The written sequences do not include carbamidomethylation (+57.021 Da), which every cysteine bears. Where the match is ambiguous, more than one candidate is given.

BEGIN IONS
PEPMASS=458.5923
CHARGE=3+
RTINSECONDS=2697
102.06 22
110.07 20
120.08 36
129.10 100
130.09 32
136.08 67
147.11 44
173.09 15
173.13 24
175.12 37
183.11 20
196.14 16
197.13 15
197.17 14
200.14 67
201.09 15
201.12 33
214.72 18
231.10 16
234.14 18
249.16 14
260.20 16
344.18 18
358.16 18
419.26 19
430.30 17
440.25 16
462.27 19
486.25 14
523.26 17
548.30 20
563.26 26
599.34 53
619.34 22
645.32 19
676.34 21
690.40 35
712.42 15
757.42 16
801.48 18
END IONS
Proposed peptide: none found
Precursor neutral mass: 1372.755 Da

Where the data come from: Sample from Dreissena polymorpha. The proteins had been digested by trypsin. The instrument in this experiment was Q Exactive HF.